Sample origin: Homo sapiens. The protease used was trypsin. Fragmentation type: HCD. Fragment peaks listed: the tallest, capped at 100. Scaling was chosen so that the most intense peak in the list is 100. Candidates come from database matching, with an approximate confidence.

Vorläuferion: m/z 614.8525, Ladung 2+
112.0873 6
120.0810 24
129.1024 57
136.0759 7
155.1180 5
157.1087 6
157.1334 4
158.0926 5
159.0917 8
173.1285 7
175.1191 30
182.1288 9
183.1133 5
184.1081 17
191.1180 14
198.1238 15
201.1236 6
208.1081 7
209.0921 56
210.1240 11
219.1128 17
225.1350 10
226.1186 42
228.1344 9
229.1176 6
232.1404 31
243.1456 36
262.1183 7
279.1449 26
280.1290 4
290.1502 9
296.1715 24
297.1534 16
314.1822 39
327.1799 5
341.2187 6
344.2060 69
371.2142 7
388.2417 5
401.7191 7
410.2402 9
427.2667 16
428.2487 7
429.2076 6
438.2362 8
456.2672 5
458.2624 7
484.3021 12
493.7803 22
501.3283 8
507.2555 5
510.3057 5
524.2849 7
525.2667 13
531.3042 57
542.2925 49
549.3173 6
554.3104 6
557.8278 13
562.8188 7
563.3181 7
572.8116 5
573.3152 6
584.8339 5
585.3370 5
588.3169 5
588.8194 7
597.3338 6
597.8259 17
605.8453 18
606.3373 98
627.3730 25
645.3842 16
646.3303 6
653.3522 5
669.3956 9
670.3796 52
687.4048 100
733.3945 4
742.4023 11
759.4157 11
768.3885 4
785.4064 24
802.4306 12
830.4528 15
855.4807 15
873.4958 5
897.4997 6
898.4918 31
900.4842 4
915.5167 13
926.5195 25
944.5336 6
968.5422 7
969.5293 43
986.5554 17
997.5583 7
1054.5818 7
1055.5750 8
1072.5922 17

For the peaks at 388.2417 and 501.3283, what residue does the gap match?
For a gap of 113.0866, the match is leucine or isoleucine (L/I), with residue mass 113.0841.

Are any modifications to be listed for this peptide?
Modifications to report: none.

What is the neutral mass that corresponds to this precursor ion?
It comes to 1227.690 Da, via (m/z − 1.00728) × 2.

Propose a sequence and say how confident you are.
NKALDWLRGR
Confidence: strong
Alternatives: -

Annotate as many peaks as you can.
y5 = 687.4048 | p-NH3^2 = 606.3373 | y5^2 = 344.2060 | y5-NH3 = 670.3796 | b5 = 542.2925 | y8-NH3 = 969.5293 | b2-NH3 = 226.1186 | b3 = 314.1822 | b2 = 243.1456 | y2 = 232.1404 | y7-NH3 = 898.4918 | y1 = 175.1191 | b3-H2O = 296.1715 | y6-NH3 = 785.4064 | y8^2 = 493.7803 | p-H2O^2 = 605.8453 | y8 = 986.5554 | b3-NH3 = 297.1534 | b4 = 427.2667 | y7 = 915.5167 | y9^2 = 557.8278 | b5-NH3 = 525.2667 | y4-NH3 = 484.3021 | y6 = 802.4306 | b2-H2O = 225.1350 | b4-NH3 = 410.2402 | y4 = 501.3283 | imm. W = 159.0917 | b9 = 1054.5818 | y8-H2O = 968.5422 | y3-NH3 = 371.2142 | b5-H2O = 524.2849 | y7^2 = 458.2624 | int. KALD = 428.2487 | y6^2 = 401.7191 | b8 = 997.5583 | imm. R-NH3 = 112.0873 | y9-NH3^2 = 549.3173 | int. LD-CO = 201.1236 | int. LD = 229.1176 | y7-H2O = 897.4997 | y1-H2O = 157.1087 | y3 = 388.2417 | y1-NH3 = 158.0926

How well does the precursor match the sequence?
The m/z calculates to 614.8491, so the error is +5.5 ppm.

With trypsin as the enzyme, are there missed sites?
2, namely after K2 and R8.

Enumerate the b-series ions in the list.
b2, b3, b4, b5, b8 and b9.

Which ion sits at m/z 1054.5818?
Ion b9 is the peak at m/z 1054.5818: the first 9 residues (NKALDWLRG), charge 1+.